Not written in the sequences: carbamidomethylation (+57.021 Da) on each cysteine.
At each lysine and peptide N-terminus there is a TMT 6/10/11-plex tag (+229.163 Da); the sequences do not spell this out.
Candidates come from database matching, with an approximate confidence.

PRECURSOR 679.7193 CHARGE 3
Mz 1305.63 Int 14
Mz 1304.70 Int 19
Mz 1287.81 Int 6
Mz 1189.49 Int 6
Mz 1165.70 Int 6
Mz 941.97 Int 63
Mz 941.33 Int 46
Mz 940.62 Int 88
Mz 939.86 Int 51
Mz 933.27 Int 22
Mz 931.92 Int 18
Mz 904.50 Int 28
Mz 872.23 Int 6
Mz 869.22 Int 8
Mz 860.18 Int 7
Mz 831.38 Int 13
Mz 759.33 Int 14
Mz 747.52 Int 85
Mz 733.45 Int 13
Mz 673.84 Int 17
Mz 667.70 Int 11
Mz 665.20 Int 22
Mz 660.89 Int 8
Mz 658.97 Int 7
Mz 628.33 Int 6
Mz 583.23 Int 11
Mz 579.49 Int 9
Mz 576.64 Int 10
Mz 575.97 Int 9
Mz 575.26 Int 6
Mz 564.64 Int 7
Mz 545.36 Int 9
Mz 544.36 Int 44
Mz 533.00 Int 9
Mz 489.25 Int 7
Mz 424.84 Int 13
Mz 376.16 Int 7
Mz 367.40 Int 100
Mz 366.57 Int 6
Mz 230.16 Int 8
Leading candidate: AQDTNLTSEDKK - 99%
PTMs: only the fixed ones | Theoretical neutral mass: 2036.1358 Da | Precursor error: +0.1 ppm | Share of listed intensity explained: 49% | Bonds covered: 9 of 11 | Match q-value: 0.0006 | Taxon: Mus musculus | Precursor neutral mass: 2036.136 Da
Marked peaks:
m/z 367.40: y2^2+
m/z 376.16: y1
m/z 424.84: y3^2+
m/z 489.25: y4^2+
m/z 533.00: y5^2+
m/z 544.36: b3
m/z 545.36: b3 13C
m/z 583.23: y6^2+
m/z 628.33: b4-17
m/z 673.84: p-18^3+
m/z 733.45: y2
m/z 747.52: y9^2+
m/z 759.33: b5
m/z 831.38: b11^2+
m/z 860.18: y11-18^2+
m/z 869.22: y11^2+
m/z 872.23: b6
m/z 1165.70: y6
m/z 1189.49: b9
m/z 1304.70: b10
m/z 1305.63: b10 13C

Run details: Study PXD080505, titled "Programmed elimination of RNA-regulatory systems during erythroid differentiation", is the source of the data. Species listed for the study: Homo sapiens and Mus musculus. Sample details: material: sorted blood reticulocytes; method: TMT multiplexed, SPS-MS3 with FAIMS; fraction: BPRP fraction 12. Digested with trypsin. The experiment used CID for fragmentation. Low-resolution MS/MS; allow 0.5 m/z on fragment masses.